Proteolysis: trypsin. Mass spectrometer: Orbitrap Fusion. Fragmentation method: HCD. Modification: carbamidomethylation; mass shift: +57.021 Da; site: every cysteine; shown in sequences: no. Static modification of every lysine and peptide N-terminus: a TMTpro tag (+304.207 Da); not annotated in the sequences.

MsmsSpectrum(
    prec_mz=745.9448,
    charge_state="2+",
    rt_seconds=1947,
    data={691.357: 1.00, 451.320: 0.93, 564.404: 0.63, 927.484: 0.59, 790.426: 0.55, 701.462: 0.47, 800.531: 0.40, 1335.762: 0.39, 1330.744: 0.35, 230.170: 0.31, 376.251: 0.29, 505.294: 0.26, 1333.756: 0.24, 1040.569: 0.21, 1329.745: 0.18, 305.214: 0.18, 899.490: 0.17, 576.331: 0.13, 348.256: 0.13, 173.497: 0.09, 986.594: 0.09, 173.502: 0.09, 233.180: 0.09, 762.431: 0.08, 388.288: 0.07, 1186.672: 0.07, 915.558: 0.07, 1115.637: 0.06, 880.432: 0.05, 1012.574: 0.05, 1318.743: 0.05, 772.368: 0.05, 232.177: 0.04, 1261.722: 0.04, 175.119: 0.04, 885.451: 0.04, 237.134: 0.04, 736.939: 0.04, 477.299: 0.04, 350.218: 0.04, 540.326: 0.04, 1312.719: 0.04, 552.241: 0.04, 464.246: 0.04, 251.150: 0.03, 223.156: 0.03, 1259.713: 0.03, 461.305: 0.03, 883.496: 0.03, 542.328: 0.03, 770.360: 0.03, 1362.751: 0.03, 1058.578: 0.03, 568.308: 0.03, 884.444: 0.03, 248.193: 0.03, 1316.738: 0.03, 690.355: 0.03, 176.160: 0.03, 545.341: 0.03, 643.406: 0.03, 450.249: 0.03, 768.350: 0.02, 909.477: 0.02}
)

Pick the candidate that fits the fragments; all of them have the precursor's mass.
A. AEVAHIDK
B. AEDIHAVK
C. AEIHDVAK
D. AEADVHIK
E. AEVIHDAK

The answer is D. b and y ions that find a matching peak: 6 for A, 6 for B, 6 for C, 15 for D and 6 for E.

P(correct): 99%
Marked peaks: 223.156 (internal-HI-CO), 237.134 (internal-VH), 251.150 (internal-HI), 305.214 (intact tag), 348.256 (a1), 350.218 (internal-VHI), 376.251 (b1), 451.320 (y1), 464.246 (b6++), 477.299 (a2), 505.294 (b2), 564.404 (y2), 576.331 (b3), 691.357 (b4), 701.462 (y3), 736.939 (precursor-H2O++), 762.431 (a5), 790.426 (b5), 800.531 (y4), 899.490 (a6), 909.477 (b6-H2O), 915.558 (y5), 927.484 (b6), 986.594 (y6), 1012.574 (a7), 1040.569 (b7), 1115.637 (y7)